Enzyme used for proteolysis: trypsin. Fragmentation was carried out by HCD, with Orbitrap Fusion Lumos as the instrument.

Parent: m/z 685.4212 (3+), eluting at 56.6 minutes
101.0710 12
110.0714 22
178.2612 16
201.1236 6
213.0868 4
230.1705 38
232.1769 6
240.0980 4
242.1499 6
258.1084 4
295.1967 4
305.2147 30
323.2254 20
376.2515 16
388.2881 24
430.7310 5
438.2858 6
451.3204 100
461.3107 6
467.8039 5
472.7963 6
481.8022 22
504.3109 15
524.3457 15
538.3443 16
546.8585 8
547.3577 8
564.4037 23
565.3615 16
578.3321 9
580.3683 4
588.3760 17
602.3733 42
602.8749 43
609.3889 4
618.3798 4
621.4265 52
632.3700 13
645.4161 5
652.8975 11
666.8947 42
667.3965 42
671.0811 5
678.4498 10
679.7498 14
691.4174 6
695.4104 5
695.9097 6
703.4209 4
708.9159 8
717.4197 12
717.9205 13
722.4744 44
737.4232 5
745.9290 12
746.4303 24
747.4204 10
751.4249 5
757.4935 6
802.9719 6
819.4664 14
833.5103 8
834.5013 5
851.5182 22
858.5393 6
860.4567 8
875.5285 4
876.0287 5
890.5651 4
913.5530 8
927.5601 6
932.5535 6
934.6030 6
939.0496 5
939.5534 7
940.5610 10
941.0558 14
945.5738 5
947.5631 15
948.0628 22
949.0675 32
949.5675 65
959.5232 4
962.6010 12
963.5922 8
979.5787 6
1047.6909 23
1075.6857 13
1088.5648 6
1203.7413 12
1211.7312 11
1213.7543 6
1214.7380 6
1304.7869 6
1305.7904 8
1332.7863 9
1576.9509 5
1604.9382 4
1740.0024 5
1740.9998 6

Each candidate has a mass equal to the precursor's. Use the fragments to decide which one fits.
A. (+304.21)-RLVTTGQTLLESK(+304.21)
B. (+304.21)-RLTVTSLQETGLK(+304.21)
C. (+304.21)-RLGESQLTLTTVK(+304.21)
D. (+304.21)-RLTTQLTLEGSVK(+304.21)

Candidate B: (+304.21)-RLTVTSLQETGLK(+304.21).

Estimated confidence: firm, 99%
Ion assignments:
451.3204: y(1)
564.4037: y(2)
621.4265: y(3)
722.4744: y(4)
851.5182: y(5)
979.5787: y(6)
438.2858: b(5)++
962.6010: b(6)
481.8022: b(6)++
1075.6857: b(7)
538.3443: b(7)++
1203.7413: b(8)
602.3733: b(8)++
1332.7863: b(9)
666.8947: b(9)++
717.4197: b(10)++
745.9290: b(11)++
833.5103: y(5)-H2O
757.4935: b(4)-NH3
858.5393: b(5)-NH3
945.5738: b(6)-NH3
472.7963: b(6)-H2O++
737.4232: b(11)-NH3++
934.6030: a(6)
1047.6909: a(7)
1304.7869: a(9)
679.7498: prec-NH3+++
101.0710: imm Q
305.2147: tag ion
602.8749: b(8)++ iso1
667.3965: b(9)++ iso1
717.9205: b(10)++ iso1
1305.7904: a(9) iso1